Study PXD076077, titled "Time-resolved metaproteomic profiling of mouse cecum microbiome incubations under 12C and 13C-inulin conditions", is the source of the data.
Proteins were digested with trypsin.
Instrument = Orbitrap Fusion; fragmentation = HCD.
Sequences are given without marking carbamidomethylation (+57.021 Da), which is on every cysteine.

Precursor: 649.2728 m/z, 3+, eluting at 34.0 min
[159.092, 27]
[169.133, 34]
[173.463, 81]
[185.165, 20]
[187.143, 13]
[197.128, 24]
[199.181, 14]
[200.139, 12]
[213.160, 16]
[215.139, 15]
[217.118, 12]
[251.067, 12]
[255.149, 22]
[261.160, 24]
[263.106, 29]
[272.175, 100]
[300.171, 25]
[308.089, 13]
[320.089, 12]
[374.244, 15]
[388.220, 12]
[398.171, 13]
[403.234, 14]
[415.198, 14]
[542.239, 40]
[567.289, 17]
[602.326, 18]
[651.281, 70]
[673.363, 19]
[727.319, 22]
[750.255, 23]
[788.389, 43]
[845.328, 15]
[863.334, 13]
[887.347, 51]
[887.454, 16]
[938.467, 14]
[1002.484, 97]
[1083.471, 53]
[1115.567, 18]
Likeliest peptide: TCECQAIPVCCGTAYR [90%]
Elemental formula: C77H124N24O27S4
Calculated monoisotopic mass: 1944.7951 Da
Error: +0.8 ppm
Observed mass: 1944.797 Da
Specificity: one end was not made by the enzyme
Residues the ladder does not order: T1-A6, P8-V9, G12-R16
Peak labels:
y9²⁺: 542.24
y5: 567.29
y6: 727.32
b6: 750.26
b7-H2O: 845.33
b7: 863.33
y7: 887.35
y9: 1083.47